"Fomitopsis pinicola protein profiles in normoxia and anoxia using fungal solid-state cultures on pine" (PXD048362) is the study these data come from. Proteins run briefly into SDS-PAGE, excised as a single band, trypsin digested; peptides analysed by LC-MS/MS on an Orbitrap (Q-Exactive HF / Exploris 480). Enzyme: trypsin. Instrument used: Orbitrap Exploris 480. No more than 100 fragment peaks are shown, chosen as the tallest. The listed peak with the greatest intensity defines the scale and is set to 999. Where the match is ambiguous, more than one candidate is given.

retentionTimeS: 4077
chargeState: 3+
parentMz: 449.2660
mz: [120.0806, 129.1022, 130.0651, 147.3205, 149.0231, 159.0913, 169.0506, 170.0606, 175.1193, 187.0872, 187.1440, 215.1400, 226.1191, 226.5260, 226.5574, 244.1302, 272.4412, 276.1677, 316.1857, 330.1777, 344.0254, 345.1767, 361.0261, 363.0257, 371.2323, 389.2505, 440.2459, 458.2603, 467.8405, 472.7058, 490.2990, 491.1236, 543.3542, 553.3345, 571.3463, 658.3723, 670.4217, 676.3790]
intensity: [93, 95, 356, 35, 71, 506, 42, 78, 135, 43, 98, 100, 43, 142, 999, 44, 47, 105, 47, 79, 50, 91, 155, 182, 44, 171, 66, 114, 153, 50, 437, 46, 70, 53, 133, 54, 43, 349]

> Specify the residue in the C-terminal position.
Arginine (R)

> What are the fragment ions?
175.1193 = y1 +R; 276.1677 = y2 +T; 389.2505 = y3 +L; 490.2990 = y4 +T; 676.3790 = y5 +W; 244.1302 = b2 +DK; 345.1767 = b3 +T; 458.2603 = b4 +I; 571.3463 = b5 +I; 670.4217 = b6 +V; 658.3723 = y5-H2O; 330.1777 = y5-NH3 2+; 226.1191 = b2-H2O; 440.2459 = b4-H2O; 553.3345 = b5-H2O; 543.3542 = a5; 187.1440 = TI-CO internal; 215.1400 = TI internal; 316.1857 = TLT internal; 159.0913 = immonium W

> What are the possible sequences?
DKTIIVWTLTR
How sure: near certain, 99%

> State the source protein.
Guanine nucleotide binding protein beta subunit (DAEQUDRAFT_723265, A0A165SJR9, Daedalea quercina), residues 36 to 46 (not unique: other genes encoding it, 1).

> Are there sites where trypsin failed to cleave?
1 missed, following K2.